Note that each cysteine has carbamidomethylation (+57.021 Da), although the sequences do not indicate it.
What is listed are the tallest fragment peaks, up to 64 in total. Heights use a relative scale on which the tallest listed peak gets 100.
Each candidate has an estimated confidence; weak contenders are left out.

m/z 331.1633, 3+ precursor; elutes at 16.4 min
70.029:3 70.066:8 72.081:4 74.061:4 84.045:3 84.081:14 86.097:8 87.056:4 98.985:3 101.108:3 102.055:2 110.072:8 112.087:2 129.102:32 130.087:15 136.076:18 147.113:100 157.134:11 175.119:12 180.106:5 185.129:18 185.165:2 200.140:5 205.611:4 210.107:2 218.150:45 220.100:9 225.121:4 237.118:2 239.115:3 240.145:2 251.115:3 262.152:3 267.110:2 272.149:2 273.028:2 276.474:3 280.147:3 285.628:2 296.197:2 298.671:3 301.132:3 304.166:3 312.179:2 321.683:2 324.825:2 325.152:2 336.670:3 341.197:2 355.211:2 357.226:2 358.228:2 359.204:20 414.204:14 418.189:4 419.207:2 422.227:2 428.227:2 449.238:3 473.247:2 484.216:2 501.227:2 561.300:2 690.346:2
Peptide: RM(+15.99)NTNPSR
Estimated confidence: good
Calculated mass: 990.4665 Da
Error: +1.6 ppm
Intensity explained: 16%
Bond coverage: 5 of 7
Protein's organism: Homo sapiens
Measured neutral mass: 990.468 Da
Order not shown by the fragments: R1-N3
Peaks accounted for:
359.20 y3
175.12 y1
70.07 immonium P
180.11 y3^2
74.06 immonium T
418.19 b3
87.06 immonium N
251.12 b4-18^2
262.15 y2
112.09 immonium R-17
240.15 b2-64
501.23 b4-18
473.25 y4
341.20 y3-18

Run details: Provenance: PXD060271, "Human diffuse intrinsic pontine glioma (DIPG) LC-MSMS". Sample source (organism): Homo sapiens. The digesting enzyme was trypsin. Spectra were recorded on Q Exactive HF using HCD fragmentation.